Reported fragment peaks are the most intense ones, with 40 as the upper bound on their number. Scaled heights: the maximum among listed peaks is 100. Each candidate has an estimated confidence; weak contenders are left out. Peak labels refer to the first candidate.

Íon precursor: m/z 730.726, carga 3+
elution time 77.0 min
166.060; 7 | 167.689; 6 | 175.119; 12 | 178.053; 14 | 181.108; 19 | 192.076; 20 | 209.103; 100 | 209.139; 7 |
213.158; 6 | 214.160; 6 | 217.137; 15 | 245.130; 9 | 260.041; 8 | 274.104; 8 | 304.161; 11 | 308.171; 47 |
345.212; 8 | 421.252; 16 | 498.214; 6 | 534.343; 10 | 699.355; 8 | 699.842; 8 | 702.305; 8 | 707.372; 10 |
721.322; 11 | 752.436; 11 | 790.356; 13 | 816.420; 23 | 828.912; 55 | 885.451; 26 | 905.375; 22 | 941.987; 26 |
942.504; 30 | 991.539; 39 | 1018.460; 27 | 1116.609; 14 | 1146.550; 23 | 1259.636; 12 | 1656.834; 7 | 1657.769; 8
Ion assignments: {"b2": 209.103, "y13^2+": 828.912, "b3": 308.171, "y16^2+": 991.539, "y8": 1018.460, "y14^2+": 885.451, "y15^2+": 941.987, "y9": 1146.550, "y7": 905.375, "a2": 181.108, "b4": 421.252, "y6": 790.356, "y10": 1259.636, "y1": 175.119, "y2": 304.161, "b5": 534.343, "y13": 1656.834, "int VI": 213.158}
Possible sequences: {"AHVILPYHLKLDEVEEER": "99%"}
Modified residues: none | Calculated monoisotopic mass: 2189.1481 Da | Explained intensity: 66% | Bonds covered: 11 of 17 | Source protein: Adenylosuccinate synthetase (purA, A0ABM5M3I2) | Protein positions: 102-119 | Observed mass: 2189.156 Da | Stretches of unproven order: A1-H2, P6-H8, E13-E16

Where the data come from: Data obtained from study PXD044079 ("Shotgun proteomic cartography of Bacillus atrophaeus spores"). Sample from Bacillus atrophaeus ATCC 9372. Sample conditions: strain: ATCC 9372; material: spores; extract: SDS-PAGE single band, trypsin digest. The digest was prepared with trypsin. The mass spectrometer was Q Exactive HF.